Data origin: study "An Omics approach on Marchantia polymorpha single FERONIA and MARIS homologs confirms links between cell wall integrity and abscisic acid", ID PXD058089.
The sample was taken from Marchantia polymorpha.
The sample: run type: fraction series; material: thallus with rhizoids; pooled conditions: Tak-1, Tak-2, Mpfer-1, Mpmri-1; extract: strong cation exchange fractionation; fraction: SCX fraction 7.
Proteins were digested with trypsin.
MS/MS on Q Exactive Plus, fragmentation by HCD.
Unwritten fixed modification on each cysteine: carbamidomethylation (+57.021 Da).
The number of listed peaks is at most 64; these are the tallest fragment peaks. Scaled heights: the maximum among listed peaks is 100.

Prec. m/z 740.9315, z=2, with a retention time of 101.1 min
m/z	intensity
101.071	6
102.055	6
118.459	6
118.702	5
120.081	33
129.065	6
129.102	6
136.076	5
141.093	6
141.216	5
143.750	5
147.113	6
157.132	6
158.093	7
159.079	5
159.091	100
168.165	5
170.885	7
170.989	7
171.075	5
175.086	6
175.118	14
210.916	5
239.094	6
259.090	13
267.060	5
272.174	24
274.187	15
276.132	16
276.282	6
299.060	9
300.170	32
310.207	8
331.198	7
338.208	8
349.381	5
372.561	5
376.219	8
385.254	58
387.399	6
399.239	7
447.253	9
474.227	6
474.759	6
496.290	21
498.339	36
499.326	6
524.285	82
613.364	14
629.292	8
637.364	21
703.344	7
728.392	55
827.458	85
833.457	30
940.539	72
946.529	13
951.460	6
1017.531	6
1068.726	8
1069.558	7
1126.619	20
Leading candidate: QIIWLVDDIPIR
How sure: 95%
PTMs: none; Explained intensity: 63%; Cleavages seen: 8 of 11; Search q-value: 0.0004; Neutral mass: 1479.848 Da; Residues the ladder does not order: Q1-I3, P10-I11
Ion assignments: 175.12 (y1), 385.25 (y3), 498.34 (y4), 613.36 (y5), 728.39 (y6), 827.46 (y7), 940.54 (y8), 1126.62 (y9), 158.09 (y1-NH3), 338.21 (b3-NH3), 524.29 (b4-NH3), 637.36 (b5-NH3), 101.07 (a1), 272.17 (int. IW-CO), 300.17 (int. IW), 399.24 (int. WLV), 159.09 (imm. W)